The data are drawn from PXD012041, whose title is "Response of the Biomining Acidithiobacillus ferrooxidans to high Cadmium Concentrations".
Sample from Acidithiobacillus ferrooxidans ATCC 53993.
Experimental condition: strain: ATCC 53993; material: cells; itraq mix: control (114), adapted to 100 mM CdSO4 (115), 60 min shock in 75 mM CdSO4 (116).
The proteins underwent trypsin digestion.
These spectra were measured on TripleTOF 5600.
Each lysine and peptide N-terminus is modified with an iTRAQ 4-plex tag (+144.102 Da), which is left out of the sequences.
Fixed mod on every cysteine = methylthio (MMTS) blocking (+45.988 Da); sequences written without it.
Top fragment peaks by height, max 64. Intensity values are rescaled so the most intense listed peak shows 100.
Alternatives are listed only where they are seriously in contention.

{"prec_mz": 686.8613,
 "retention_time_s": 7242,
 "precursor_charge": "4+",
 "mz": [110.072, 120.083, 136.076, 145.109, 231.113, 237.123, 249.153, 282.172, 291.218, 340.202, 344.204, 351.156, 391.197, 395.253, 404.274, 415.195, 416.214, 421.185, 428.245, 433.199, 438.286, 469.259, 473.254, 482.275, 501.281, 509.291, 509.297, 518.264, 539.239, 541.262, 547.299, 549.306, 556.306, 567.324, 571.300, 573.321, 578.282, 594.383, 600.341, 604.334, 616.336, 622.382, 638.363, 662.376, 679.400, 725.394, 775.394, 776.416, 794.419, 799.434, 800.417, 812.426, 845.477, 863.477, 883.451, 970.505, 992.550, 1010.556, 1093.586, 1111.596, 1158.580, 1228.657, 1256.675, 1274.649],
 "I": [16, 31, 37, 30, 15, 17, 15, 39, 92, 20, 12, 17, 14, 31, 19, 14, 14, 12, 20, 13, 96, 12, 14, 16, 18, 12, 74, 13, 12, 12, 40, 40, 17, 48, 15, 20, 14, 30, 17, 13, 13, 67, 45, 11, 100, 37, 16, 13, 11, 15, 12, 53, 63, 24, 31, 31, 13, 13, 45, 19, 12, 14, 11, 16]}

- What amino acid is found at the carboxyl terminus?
  Lysine [K].

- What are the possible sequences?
  HINLGPSFTYIAQSTSASSAEFK, 0.99

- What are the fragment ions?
  y(1)	291.218
y(2)	438.286
y(3)	567.324
y(4)	638.363
y(5)	725.394
y(6)	812.426
y(7)	883.451
y(8)	970.505
y(10)	1158.580
b(1)	282.172
b(2)	395.253
b(3)	509.297
b(4)	622.382
b(5)	679.400
b(5)++	340.202
b(7)	863.477
b(8)	1010.556
b(9)	1111.596
b(9)++	556.306
b(10)	1274.649
y(3)-H2O	549.306
y(6)-H2O	794.419
b(5)-NH3	662.376
b(7)-H2O	845.477
b(8)-H2O	992.550
b(9)-H2O	1093.586
b(9)-H2O++	547.299
b(10)-H2O	1256.675
a(4)	594.383
H immonium	110.072
F immonium	120.083
Y immonium	136.076
cleaved tag	145.109

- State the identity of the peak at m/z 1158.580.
  m/z 1158.580 is identified as y(10), representing the last 10 residues (STSASSAEFK), charge 1+.